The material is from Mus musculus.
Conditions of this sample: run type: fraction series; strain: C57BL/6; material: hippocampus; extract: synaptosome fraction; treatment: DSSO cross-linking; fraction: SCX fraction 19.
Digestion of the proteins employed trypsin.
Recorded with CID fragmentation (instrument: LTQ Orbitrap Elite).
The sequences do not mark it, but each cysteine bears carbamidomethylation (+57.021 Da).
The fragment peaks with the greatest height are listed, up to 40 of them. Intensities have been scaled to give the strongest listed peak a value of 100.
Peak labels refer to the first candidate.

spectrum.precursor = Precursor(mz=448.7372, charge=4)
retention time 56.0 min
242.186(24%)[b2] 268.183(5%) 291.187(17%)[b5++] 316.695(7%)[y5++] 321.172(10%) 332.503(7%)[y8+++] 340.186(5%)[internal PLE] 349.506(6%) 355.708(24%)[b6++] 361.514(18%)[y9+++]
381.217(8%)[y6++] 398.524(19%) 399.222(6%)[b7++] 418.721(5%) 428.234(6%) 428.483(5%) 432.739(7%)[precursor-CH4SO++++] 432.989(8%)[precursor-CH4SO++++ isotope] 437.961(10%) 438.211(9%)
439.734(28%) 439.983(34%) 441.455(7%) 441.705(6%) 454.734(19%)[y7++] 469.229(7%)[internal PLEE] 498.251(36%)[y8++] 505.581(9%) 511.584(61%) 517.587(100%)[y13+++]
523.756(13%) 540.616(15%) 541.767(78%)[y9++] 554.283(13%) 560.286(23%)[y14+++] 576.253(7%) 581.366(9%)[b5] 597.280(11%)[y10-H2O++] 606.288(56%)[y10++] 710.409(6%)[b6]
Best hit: LKPLEESSM(ox)ETSLRR 99%
Formula: C74H130N22O27S; Explained intensity: 64%; Bonds covered: 8 of 14; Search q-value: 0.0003; Taxon: Mus musculus; Residues whose order the peaks leave open: P3-E5, T11-R15